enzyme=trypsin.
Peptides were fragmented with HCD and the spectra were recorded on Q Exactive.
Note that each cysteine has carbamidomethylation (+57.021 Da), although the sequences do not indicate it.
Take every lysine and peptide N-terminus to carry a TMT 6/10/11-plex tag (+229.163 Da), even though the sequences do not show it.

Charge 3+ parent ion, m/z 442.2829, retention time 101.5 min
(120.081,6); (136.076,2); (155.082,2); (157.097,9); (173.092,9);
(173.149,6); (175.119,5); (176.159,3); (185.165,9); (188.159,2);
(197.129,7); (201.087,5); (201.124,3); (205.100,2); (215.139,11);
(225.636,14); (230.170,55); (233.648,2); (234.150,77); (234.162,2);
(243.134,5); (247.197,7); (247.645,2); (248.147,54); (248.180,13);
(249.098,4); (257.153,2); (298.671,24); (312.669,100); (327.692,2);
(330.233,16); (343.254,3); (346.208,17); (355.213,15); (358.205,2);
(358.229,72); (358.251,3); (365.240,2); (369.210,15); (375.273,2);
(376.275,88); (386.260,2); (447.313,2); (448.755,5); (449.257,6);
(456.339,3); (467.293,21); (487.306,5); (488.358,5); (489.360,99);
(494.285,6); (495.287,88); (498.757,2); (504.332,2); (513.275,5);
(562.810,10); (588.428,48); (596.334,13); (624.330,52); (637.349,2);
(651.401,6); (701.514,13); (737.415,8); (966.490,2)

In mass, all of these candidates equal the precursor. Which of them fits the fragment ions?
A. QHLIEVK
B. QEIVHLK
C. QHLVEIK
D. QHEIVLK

Answer: D (QHEIVLK).

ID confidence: very strong
Fragment assignments:
  376.275 y1
  489.360 y2
  588.428 y3
  701.514 y4
  358.229 b1
  495.287 b2
  248.147 b2 2+
  624.330 b3
  312.669 b3 2+
  737.415 b4
  369.210 b4 2+
  330.233 a1
  467.293 a2
  596.334 a3
  215.139 internal EI-CO
  243.134 internal EI
  230.170 cleaved tag